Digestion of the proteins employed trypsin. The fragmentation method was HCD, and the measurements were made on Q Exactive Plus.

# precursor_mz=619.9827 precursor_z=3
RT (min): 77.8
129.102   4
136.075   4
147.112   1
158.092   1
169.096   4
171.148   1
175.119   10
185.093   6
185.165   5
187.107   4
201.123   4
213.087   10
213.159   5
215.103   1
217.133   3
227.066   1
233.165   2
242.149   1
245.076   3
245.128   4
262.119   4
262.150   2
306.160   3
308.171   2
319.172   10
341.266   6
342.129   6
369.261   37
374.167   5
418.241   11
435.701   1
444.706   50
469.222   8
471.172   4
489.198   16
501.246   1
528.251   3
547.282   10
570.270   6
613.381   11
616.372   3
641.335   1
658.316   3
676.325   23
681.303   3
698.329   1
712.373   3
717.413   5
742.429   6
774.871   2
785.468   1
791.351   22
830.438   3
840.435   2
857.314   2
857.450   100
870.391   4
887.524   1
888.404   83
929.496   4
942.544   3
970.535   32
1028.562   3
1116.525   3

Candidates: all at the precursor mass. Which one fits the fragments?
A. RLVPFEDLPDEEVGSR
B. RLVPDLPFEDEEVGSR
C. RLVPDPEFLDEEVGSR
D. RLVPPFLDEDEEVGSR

Chosen: A (RLVPFEDLPDEEVGSR).

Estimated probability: 99%
Fragment matches: 158.092: y1-NH3 | 175.119: y1 | 185.093: PD-CO internal | 185.165: LV-CO internal | 213.087: PD internal | 213.159: LV internal | 217.133: PF-CO internal | 227.066: ED-H2O internal | 245.076: ED internal | 245.128: PF internal | 262.150: y2 | 319.172: y3 | 341.266: a3 | 342.129: PDE internal | 369.261: b3 | 418.241: y4 | 435.701: y8-H2O^2+ | 444.706: y8^2+ | 471.172: PDEE internal | 489.198: PFED internal | 501.246: y9^2+ | 547.282: y5 | 613.381: b5 | 658.316: y6-H2O | 676.325: y6 | 742.429: b6 | 791.351: y7 | 857.450: b7 | 870.391: y8-H2O | 888.404: y8 | 942.544: a8 | 970.535: b8 | 1116.525: y10